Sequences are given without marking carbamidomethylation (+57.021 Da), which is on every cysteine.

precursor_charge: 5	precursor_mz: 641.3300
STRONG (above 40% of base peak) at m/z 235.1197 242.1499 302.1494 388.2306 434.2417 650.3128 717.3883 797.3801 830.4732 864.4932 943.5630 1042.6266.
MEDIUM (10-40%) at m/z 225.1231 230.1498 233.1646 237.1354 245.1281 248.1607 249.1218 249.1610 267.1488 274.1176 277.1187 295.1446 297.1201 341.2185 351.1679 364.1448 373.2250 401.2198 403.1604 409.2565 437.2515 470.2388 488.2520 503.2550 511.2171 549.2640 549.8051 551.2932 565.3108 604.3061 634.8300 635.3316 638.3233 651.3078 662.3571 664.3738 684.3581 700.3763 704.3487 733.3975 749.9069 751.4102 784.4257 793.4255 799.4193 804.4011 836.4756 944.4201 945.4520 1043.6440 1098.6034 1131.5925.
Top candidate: TVVHGGSLIPHPFGVSLFEGQVFFTDWTK, 0.99
Modified residues: none
Error: -4.7 ppm
Matched intensity: 38%
Backbone bonds with an ion: 14 of 28
Protein: Low-density lipoprotein receptor-related protein 2 (LRP2, P98164)
Position in protein: 593-621
Measured neutral mass: 3201.614 Da
Order not fixed by the main ion series: T1-H4, P10-H11, P12-G14, L17-F23, T28-K29
Peak labels: 230.1498: y2-H2O, 248.1607: y2, 302.1494: internal-PFG, 401.2198: internal-PFGV, 403.1604: internal-TDW, 409.2565: a4, 434.2417: y3, 437.2515: b4, 488.2520: internal-PFGVS, 511.2171: internal-FFTD, 549.2640: y4, 549.8051: b11(2+), 551.2932: b6, 635.3316: internal-PHPFGV, 638.3233: b7, 650.3128: y5, 700.3763: b14(2+), 733.3975: b8-H2O, 749.9069: b15(2+), 751.4102: b8, 784.4257: b16-H2O(2+), 793.4255: b16(2+), 797.3801: y6, 864.4932: b9, 1098.6034: b11

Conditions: In terms of species, the sample is from Homo sapiens. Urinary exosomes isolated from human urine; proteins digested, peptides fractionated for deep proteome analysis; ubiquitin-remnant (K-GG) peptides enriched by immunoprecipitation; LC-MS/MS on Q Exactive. Cleaved with trypsin. These are HCD spectra.